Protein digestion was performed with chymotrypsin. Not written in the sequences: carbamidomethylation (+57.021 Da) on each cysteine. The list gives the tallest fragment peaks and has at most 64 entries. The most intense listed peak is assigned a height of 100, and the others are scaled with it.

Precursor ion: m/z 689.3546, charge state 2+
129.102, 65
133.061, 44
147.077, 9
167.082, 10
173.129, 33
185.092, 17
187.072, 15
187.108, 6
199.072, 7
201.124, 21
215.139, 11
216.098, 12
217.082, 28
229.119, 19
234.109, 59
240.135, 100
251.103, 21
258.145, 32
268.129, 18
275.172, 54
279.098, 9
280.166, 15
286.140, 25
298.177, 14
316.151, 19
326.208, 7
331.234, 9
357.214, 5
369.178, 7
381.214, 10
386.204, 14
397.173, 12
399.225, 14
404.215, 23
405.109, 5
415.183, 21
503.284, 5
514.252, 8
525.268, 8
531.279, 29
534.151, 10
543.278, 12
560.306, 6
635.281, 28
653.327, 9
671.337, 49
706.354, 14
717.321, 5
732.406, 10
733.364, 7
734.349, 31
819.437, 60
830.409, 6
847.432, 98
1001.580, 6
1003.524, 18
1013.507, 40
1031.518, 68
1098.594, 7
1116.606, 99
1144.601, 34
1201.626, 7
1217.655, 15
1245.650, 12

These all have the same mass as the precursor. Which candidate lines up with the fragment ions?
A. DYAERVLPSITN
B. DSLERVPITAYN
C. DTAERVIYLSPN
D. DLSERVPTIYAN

A, which is DYAERVLPSITN. Count the b and y ions that match: 10 for A, 3 for B, 4 for C and 4 for D.

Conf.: 99%
Identified fragments:
- 1116.606: a10
- 847.432: b7
- 1031.518: b9
- 819.437: a7
- 234.109: y2
- 133.061: y1
- 1013.507: b9-H2O
- 1144.601: b10
- 734.349: b6
- 531.279: y5
- 217.082: y2-NH3
- 635.281: b5
- 251.103: a2
- 1003.524: a9
- 280.166: internal-LPS-H2O
- 1217.655: a11
- 298.177: internal-LPS
- 706.354: a6
- 399.225: internal-PSIT
- 1245.650: b11
- 216.098: y2-H2O
- 279.098: b2
- 514.252: y5-NH3
- 830.409: b7-NH3
- 717.321: b6-NH3